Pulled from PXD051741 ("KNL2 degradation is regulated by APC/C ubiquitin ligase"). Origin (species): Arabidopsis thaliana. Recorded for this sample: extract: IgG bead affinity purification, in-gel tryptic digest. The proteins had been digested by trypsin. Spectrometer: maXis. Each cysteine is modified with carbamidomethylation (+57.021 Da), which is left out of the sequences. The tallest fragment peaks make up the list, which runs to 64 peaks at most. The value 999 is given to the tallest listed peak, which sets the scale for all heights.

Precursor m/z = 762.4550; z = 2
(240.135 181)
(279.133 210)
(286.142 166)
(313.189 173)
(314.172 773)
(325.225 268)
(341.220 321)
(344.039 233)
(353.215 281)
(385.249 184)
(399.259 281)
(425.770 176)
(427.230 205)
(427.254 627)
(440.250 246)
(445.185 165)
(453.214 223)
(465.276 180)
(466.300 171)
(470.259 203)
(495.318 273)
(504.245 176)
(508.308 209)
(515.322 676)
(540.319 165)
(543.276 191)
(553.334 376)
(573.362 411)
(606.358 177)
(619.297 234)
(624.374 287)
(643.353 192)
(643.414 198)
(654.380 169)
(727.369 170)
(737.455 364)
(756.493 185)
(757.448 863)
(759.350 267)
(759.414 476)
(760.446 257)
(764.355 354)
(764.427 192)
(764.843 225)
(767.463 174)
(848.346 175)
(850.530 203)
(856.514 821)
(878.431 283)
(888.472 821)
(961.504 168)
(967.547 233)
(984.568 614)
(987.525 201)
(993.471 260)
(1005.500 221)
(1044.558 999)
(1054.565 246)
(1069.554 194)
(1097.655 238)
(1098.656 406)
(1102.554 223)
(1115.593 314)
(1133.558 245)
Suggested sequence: LEALLQVLEPSLAK (prob. 90%)
PTMs: none
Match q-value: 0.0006
Protein's organism: Arabidopsis thaliana
Precursor neutral mass: 1522.895 Da
Annotated peaks: 314.172 = b(3)+, 341.220 = int(LQV), 399.259 = a(4)+, 427.254 = b(4)+, 470.259 = int(QVLE), 515.322 = y(5)+, 540.319 = y(10)-H2O++, 757.448 = y(7)+, 767.463 = b(7)+, 856.514 = y(8)+, 967.547 = y(9)-NH3+, 984.568 = y(9)+, 1097.655 = y(10)+